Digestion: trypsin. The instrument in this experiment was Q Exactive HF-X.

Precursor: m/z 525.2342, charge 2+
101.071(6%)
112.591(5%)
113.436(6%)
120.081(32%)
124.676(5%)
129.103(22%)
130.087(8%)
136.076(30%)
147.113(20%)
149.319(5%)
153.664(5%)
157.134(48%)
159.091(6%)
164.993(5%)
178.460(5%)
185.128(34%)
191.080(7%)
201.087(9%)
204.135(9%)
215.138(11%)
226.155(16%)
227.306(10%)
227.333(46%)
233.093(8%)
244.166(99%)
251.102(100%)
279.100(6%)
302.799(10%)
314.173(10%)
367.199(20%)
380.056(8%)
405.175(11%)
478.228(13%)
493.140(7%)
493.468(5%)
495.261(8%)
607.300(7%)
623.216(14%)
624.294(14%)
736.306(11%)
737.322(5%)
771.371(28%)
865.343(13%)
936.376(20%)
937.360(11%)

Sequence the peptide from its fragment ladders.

Charge 2+ and m/z 525.2342 put the neutral mass of the precursor at 1048.454 Da.

y series | from C-terminus | start H2O + H+ (19.018):
y1 147.113: +128.095 = K
y2 244.166: +97.053 = P
y? 623.216: +379.050 = an unassigned stretch
y? 736.306: +113.090 = L/I
y? 865.343: +129.037 = E
y? 936.376: +71.033 = A
Difference between MH+ and the last y ion: 113.09 = L/I

Reading the b ions from the N-terminus, with a proton (1.007) as the start:
b2 185.128: +184.121 = a gap that fits A + L/I (order open)
b3 314.173: +129.045 = E

Partial sequence: LAEL[gap 379.050]PK. L stands for leucine or isoleucine, which have the same mass.

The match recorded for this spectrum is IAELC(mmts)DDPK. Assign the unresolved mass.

379.050 Da is C(mmts)DD, whose residues add up to 379.051.
The whole peptide comes to 1048.457 Da, against 1048.454 measured.

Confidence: 99%
Fragment matches: y1-H2O at 129.103, y1-NH3 at 130.087, y1 at 147.113, a2 at 157.134, b2 at 185.128, y2-H2O at 226.155, y2 at 244.166, b3 at 314.173, internal-C(mmts)DD at 380.056, internal-LC(mmts)DD at 493.140, y5 at 623.216, y6 at 736.306, y7 at 865.343, y8 at 936.376